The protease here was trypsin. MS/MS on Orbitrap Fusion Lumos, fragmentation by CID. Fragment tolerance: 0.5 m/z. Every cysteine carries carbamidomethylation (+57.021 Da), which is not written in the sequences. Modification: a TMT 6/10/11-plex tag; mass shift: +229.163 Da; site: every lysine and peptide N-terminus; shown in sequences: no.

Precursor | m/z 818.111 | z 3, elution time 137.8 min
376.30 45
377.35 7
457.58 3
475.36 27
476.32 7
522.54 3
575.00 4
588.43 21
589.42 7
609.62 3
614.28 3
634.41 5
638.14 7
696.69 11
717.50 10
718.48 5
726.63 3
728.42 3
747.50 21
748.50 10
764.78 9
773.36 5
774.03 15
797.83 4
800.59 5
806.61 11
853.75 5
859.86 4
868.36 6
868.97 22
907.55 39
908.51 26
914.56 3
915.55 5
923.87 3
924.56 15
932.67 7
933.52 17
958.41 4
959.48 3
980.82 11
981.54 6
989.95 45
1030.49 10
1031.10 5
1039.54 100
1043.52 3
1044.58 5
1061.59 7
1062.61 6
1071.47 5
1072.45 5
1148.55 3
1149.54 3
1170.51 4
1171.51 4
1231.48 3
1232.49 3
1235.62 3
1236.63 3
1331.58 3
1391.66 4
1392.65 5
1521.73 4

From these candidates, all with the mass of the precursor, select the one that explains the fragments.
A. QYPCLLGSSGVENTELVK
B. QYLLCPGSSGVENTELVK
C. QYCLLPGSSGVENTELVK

Select B (QYLLCPGSSGVENTELVK).

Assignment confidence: 0.99
Fragment ions: 376.30 is y1, 475.36 is y2, 588.43 is y3, 717.50 is y4, 932.67 is y6, 773.36 is y13(2+), 634.41 is b3, 747.50 is b4, 907.55 is b5, 1148.55 is b8, 1235.62 is b9, 989.95 is b16(2+), 800.59 is y5-H2O, 914.56 is y6-H2O, 915.55 is y6-NH3, 980.82 is b16-H2O(2+), 696.69 is y11(2+) or b11(2+), 764.78 is y13-H2O(2+) or y13-NH3(2+), 1030.49 is b17-H2O(2+) or b17-NH3(2+), 377.35 is y1 M+1, 476.32 is y2 M+1, 589.42 is y3 M+1, 718.48 is y4 M+1, 748.50 is b4 M+1, 908.51 is b5 M+1